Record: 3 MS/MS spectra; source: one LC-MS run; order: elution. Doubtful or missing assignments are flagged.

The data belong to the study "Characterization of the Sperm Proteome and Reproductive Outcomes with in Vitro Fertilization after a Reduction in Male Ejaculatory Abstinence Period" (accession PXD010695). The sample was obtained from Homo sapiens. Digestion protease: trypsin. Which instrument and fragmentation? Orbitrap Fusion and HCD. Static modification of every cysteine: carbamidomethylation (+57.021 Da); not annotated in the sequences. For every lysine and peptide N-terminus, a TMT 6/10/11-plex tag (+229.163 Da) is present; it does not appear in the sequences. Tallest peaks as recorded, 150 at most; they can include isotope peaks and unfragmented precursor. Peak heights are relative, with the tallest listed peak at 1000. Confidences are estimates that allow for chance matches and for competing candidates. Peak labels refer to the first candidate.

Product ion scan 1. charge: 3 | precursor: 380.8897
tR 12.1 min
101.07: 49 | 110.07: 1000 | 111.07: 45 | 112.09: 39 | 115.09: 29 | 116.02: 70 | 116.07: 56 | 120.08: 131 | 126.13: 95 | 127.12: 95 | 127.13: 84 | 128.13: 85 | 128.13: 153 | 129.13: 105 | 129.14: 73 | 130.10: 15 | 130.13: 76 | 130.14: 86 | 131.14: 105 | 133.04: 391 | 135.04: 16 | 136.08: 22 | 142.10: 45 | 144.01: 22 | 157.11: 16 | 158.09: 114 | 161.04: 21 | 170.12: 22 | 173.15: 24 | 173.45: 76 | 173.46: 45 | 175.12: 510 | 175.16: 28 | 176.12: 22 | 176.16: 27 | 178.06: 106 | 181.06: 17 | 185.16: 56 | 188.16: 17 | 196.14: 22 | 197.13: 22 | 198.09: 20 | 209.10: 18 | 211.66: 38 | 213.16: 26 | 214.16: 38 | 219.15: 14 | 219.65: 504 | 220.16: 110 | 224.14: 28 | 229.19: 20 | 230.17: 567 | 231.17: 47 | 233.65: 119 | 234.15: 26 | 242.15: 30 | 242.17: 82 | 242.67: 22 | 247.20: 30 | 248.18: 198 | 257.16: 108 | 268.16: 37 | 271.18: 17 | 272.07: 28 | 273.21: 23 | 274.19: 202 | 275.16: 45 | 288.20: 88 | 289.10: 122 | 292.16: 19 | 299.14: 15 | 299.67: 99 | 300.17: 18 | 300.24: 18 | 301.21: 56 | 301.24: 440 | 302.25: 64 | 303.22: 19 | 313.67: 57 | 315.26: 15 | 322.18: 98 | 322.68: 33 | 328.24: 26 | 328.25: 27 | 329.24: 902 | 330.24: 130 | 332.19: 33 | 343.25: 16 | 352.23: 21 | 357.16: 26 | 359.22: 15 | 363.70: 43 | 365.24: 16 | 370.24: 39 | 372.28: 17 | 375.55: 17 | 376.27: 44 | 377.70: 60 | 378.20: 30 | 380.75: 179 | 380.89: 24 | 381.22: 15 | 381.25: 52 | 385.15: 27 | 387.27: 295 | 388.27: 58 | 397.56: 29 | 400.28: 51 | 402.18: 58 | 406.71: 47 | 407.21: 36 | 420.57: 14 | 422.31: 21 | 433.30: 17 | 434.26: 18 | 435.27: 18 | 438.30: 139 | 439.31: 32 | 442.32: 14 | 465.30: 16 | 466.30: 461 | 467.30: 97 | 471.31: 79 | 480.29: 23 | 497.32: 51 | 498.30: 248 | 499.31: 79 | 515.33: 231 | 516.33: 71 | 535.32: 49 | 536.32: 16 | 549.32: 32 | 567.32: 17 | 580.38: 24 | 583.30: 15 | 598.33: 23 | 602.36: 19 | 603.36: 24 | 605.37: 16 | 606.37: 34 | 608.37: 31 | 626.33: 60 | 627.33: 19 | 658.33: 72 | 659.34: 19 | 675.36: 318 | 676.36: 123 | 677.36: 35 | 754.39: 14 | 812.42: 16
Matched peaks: 175.12 y1 +R, 274.19 y2 +V, 387.27 y3 +L, 515.33 y4 +Q, 675.36 y5 +C, 812.42 y6 +H, 406.71 y6++, 329.24 b1 +V, 466.30 b2 +H, 233.65 b2++, 626.33 b3 +C, 313.67 b3++, 754.39 b4 +Q, 377.70 b4++, 157.11 y1-H2O, 158.09 y1-NH3, 257.16 y2-NH3, 370.24 y3-NH3, 497.32 y4-H2O, 498.30 y4-NH3, 658.33 y5-NH3, 301.24 a1, 438.30 a2, 598.33 a3, 380.89 p+++, 185.16 internal LV-CO, 213.16 internal LV, 214.16 internal QL-CO, 242.15 internal QL, 289.10 internal CQ, 402.18 internal CQL, 101.07 imm Q, 110.07 imm H, 112.09 imm R-NH3, 133.04 imm C(cam), 230.17 intact tag, 126.13 reporter, 127.12 reporter, 127.13 reporter, 128.13 reporter, 128.13 reporter, 129.13 reporter, 129.14 reporter, 130.13 reporter, 130.14 reporter, 131.14 reporter, 111.07 imm H 13C, 176.12 y1 13C, 231.17 intact tag 13C, 234.15 b2++ 13C, 302.25 a1 13C, 330.24 b1 13C, 378.20 b4++ 13C, 381.22 p+++ 13C, 388.27 y3 13C, 407.21 y6++ 13C, 439.31 a2 13C, 467.30 b2 13C, 499.31 y4-NH3 13C, 516.33 y4 13C, 627.33 b3 13C, 659.34 y5-NH3 13C, 676.36 y5 13C
Ranking:
- VHCQLVR: 99%
Molecular formula: C46[13C]4H86N15[15N]O12S | Explained intensity: 70%

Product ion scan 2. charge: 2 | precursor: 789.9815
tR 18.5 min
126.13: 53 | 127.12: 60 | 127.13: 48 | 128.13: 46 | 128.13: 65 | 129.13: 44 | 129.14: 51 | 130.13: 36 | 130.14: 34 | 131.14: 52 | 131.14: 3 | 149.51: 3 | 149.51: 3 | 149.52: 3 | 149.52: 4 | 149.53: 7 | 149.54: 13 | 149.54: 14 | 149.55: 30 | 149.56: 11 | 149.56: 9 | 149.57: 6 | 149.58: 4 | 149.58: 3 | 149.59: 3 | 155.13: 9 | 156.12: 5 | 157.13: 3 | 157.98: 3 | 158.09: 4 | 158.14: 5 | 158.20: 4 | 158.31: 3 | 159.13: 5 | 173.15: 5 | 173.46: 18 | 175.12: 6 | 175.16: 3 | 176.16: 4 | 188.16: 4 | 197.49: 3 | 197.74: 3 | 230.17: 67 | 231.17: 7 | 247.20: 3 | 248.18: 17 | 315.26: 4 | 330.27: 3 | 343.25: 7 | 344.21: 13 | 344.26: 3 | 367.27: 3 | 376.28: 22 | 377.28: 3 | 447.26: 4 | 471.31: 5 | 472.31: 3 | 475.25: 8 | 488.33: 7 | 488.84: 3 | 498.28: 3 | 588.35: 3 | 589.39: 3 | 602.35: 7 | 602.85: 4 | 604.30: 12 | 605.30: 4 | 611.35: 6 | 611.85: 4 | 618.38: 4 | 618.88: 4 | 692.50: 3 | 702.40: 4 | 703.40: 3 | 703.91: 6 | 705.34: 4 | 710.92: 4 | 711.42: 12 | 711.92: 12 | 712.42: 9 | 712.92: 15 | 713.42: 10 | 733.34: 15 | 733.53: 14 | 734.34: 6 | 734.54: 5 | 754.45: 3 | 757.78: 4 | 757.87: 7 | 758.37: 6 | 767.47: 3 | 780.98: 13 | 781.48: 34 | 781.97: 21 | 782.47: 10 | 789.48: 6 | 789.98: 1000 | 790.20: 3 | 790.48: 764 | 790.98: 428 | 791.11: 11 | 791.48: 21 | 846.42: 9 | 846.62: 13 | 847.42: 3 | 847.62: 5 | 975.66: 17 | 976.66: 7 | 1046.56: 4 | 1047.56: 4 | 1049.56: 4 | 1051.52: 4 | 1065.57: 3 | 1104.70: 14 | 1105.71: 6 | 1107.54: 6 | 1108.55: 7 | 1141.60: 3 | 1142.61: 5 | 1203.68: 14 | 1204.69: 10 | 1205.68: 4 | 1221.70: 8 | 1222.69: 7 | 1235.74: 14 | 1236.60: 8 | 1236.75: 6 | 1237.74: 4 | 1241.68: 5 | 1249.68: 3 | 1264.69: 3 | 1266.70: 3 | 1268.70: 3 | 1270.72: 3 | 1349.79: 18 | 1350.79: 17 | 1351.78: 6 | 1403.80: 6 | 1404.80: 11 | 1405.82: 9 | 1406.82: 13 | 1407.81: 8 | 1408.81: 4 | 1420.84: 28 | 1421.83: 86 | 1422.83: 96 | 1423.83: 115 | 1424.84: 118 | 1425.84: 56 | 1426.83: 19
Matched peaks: 376.28 y1 +K, 733.53 y2 +K, 846.62 y3 +L, 975.66 y4 +E, 488.33 y4++, 1104.70 y5 +E, 1235.74 y6 +M, 618.38 y6++, 344.21 b1 +N, 475.25 b2 +M, 604.30 b3 +E, 733.34 b4 +E, 846.42 b5 +L, 1203.68 b6 +K, 602.35 b6++, 447.26 a2, 705.34 a4, 780.98 p-H2O++, 789.98 p++, 230.17 intact tag, 126.13 reporter, 127.12 reporter, 127.13 reporter, 128.13 reporter, 128.13 reporter, 129.13 reporter, 129.14 reporter, 130.13 reporter, 130.14 reporter, 131.14 reporter, 131.14 reporter, 231.17 intact tag 13C, 377.28 y1 13C, 488.84 y4++ 13C, 602.85 b6++ 13C, 605.30 b3 13C, 618.88 y6++ 13C, 734.34 b4 13C, 734.54 y2 13C, 790.48 p++ 13C, 790.98 p++ 13C2, 791.48 p++ 13C3, 847.42 b5 13C, 847.62 y3 13C, 976.66 y4 13C, 1105.71 y5 13C, 1204.69 b6 13C, 1205.68 b6 13C2, 1236.75 y6 13C
Ranking:
- NMEELKK: 60%
- NMEEIKK: 40%

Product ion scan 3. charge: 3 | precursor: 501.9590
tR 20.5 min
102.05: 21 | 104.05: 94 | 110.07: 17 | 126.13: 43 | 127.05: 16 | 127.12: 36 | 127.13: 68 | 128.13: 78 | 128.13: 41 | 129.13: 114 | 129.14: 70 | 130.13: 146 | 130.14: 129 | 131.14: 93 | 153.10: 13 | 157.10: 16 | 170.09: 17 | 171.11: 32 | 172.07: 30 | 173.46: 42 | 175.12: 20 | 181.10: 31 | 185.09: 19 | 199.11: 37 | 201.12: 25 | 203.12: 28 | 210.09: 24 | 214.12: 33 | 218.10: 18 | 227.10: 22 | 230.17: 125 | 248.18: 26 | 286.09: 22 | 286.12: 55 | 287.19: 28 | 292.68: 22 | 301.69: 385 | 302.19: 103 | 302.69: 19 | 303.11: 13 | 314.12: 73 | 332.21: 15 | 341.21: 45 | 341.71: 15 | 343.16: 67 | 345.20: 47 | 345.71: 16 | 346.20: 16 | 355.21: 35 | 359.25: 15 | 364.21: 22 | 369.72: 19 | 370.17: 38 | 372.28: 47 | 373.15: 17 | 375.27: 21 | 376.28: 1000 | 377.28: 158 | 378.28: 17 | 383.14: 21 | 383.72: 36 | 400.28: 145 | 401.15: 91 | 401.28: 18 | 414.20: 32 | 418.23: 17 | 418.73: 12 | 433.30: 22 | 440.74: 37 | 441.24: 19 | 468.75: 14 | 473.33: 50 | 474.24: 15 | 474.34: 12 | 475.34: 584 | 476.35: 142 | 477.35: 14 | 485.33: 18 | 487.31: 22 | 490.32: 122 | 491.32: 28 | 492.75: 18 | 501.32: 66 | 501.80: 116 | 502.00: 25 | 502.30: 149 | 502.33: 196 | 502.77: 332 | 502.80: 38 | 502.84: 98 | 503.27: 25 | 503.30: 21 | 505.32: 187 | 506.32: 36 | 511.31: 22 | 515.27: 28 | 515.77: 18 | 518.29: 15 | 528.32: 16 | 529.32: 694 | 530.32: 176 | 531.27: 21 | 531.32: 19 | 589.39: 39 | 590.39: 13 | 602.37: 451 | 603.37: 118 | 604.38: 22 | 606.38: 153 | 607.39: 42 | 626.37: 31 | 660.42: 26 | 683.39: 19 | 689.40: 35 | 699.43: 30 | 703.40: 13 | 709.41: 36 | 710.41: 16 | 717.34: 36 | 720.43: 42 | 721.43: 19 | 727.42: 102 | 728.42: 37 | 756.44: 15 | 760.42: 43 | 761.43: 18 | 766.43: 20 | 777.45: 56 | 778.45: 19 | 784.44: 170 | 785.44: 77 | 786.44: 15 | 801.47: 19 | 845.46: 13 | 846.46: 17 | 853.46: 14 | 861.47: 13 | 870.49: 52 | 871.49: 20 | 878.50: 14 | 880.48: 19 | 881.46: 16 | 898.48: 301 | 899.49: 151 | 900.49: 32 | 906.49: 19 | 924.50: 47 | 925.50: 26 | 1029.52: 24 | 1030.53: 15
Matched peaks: 376.28 y1 +K, 475.34 y2 +V, 606.38 y3 +M, 720.43 y4 +N, 777.45 y5 +G, 878.50 y6 +T, 287.19 b1 +G, 400.28 b2 +I, 529.32 b3 +E, 626.37 b4 +P, 727.42 b5 +T, 784.44 b6 +G, 898.48 b7 +N, 1029.52 b8 +M, 359.25 y1-NH3, 703.40 y4-NH3, 760.42 y5-NH3, 861.47 y6-NH3, 511.31 b3-H2O, 709.41 b5-H2O, 766.43 b6-H2O, 880.48 b7-H2O, 881.46 b7-NH3, 372.28 a2, 699.43 a5, 756.44 a6, 870.49 a7, 171.11 internal PT-CO, 172.07 internal GN, 181.10 internal PT-H2O, 199.11 internal PT, 227.10 internal EP, 303.11 internal GNM, 370.17 internal PTGN, 102.05 imm E, 104.05 imm M, 230.17 intact tag, 126.13 reporter, 127.12 reporter, 127.13 reporter, 128.13 reporter, 128.13 reporter, 129.13 reporter, 129.14 reporter, 130.13 reporter, 130.14 reporter, 131.14 reporter, 377.28 y1 13C, 378.28 y1 13C2, 401.28 b2 13C, 476.35 y2 13C, 477.35 y2 13C2, 530.32 b3 13C, 531.32 b3 13C2, 607.39 y3 13C, 710.41 b5-H2O 13C, 721.43 y4 13C, 728.42 b5 13C, 761.43 y5-NH3 13C, 778.45 y5 13C, 785.44 b6 13C, 786.44 b6 13C2, 871.49 a7 13C, 899.49 b7 13C, 900.49 b7 13C2, 1030.53 b8 13C
Ranking:
- GIEPTGNMVK: 99%
Molecular formula: C60[13C]8H116N14[15N]2O19S | Explained intensity: 59%